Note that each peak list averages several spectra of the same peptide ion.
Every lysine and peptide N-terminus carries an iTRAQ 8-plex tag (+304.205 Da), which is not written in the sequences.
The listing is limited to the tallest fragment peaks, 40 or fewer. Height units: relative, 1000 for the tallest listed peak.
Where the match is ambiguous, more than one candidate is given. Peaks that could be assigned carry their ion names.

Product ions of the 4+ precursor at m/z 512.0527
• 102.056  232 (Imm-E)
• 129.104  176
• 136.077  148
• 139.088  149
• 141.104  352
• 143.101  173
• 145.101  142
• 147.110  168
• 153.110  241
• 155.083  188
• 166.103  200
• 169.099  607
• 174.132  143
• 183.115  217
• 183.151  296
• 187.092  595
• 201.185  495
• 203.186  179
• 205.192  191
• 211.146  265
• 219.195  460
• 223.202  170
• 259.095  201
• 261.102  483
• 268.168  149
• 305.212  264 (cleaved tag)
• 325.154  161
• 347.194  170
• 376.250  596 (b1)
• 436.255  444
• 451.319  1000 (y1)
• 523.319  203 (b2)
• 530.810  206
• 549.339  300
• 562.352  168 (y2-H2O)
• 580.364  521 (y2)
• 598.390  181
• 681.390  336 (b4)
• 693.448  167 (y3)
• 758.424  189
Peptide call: AFTGVGGTPLFIEK - fairly high, 90%
Mods: only the fixed ones
Chemical formula: C82[13C]14H153N21[15N]2O25
Share of listed intensity explained: 30%
Bond coverage: 6 of 13
Protein: Glutamate-1-semialdehyde 2,1-aminomutase (hemL, P23893)
Species: Escherichia coli

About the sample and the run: Organism of origin: Escherichia coli. Note that fragmentation was by HCD.